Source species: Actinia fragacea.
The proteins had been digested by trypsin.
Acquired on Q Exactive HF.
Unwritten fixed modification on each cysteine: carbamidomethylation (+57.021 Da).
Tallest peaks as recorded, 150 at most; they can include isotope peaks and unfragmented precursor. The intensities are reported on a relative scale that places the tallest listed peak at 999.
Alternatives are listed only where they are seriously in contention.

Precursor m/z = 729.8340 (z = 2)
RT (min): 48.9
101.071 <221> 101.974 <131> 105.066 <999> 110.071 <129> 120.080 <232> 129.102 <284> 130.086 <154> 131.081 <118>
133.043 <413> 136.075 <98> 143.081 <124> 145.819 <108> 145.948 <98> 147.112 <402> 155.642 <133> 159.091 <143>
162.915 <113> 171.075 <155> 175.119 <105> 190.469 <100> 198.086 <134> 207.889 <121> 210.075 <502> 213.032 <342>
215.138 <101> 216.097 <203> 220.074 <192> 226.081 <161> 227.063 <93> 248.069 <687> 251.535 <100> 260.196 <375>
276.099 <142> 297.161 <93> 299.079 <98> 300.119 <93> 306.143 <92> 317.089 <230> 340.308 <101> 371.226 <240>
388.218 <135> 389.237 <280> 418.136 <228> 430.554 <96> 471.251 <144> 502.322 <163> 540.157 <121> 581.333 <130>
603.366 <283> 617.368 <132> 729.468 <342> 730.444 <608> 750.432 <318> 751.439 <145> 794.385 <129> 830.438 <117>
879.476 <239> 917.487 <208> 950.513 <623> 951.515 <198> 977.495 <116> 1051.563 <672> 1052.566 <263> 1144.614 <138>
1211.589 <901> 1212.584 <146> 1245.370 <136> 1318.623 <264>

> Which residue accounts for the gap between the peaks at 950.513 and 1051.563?
The residue matching the gap of 101.050 is threonine (T), residue mass 101.048.

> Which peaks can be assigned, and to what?
mz,ion
1211.589,y10+
248.069,b2+
1051.563,y9+
950.513,y8+
133.043,immonium C(cam)
147.112,y1+
260.196,y2+
750.432,y6+
129.102,y1-H2O+
603.366,y5+
389.237,y3+
1052.566,y9+ isotope
371.226,y3-H2O+
879.476,y7+
120.080,immonium F
951.515,y8+ isotope
220.074,a2+
502.322,y4+
130.086,y1-NH3+
1212.584,y10+ isotope
751.439,y6+ isotope
215.138,internal TI

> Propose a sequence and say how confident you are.
1. SCCTAEFTIELK (confidence 99%)

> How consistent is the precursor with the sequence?
Calculation gives m/z 729.8338, hence an error of +0.3 ppm.

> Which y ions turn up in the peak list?
y1, y2, y3, y4, y5, y6, y7, y8, y9 and y10.

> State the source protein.
Folate receptor gamma-like (LOC116300011, A0A6P8IER8, Actinia tenebrosa), residues 59 to 70.